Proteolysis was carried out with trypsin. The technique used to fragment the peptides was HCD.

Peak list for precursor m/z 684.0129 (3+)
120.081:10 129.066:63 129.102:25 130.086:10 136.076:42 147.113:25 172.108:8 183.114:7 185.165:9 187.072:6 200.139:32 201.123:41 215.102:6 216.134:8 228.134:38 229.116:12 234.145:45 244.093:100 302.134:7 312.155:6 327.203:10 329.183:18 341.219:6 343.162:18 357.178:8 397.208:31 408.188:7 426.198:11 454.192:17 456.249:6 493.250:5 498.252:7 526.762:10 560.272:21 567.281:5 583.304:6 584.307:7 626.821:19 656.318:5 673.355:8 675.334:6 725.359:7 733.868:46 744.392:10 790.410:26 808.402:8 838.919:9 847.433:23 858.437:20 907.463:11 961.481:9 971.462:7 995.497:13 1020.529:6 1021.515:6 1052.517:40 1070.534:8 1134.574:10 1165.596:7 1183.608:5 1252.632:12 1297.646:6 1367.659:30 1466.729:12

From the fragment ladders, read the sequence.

In neutral form, the 3+ precursor at m/z 684.0129 has a mass of 2049.017 Da.

Beginning at water plus a proton (19.018), read the y ions from the C-terminus:
y1 147.113: +128.095 = K
y2 234.145: +87.032 = S
y3 397.208: +163.063 = Y
y4 560.272: +163.064 = Y
y5 673.355: +113.083 = L/I
y6 744.392: +71.037 = A
y7 858.437: +114.045 = N
y8 995.497: +137.060 = H
y9 1052.517: +57.020 = G
y10 1165.596: +113.079 = L/I
y11 1252.632: +87.036 = S
y12 1367.659: +115.027 = D
y13 1466.729: +99.070 = V
Step from the final y ion to the whole peptide (MH+): 583.30 = an unresolved gap

b-ion ladder, read starting at the N-terminus, from a single proton (1.007):
b 129.066: +128.059 = a gap that could be Q, or A + G
b 244.093: +115.027 = D
b 357.178: +113.085 = L/I
b 584.307: +227.129 = a gap that could be A + R, or L/I + N, or Q + V

Reading, N- to C-terminus: <128.059>DL<227.129>VDSLGHNALYYSK (unresolved stretches are given as masses). Mass does not tell L from I, so L stands for either.

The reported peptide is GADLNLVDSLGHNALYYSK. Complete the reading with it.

- GA: calculated 128.059, observed 128.059
- NL: calculated 227.127, observed 227.129
The peptide's calculated mass is 2049.017 Da.

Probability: 99%
Peak assignments: [(129.066, "b2"), (129.102, "y1-H2O"), (130.086, "y1-NH3"), (136.076, "immonium Y"), (147.113, "y1"), (183.114, "internal-SL-H2O"), (187.072, "internal-AD"), (200.139, "internal-LN-CO"), (201.123, "internal-SL"), (215.102, "internal-VD"), (216.134, "y2-H2O"), (228.134, "internal-LN"), (229.116, "internal-DL"), (234.145, "y2"), (244.093, "b3"), (302.134, "internal-VDS"), (327.203, "internal-NLV"), (329.183, "a4"), (341.219, "internal-LNL"), (343.162, "internal-DLN"), (357.178, "b4"), (397.208, "y3"), (454.192, "b5-NH3"), (456.249, "internal-DLNL"), (498.252, "y8²⁺"), (526.762, "y9²⁺"), (560.272, "y4"), (567.281, "b6-NH3"), (583.304, "y10²⁺"), (584.307, "b6"), (626.821, "y11²⁺"), (673.355, "y5"), (675.334, "y12-H2O²⁺"), (725.359, "y13-NH3²⁺"), (733.868, "y13²⁺"), (744.392, "y6"), (790.410, "y14²⁺"), (838.919, "y15-NH3²⁺"), (847.433, "y15²⁺"), (858.437, "y7"), (961.481, "y17²⁺"), (995.497, "y8"), (1052.517, "y9"), (1165.596, "y10"), (1252.632, "y11"), (1367.659, "y12"), (1466.729, "y13")]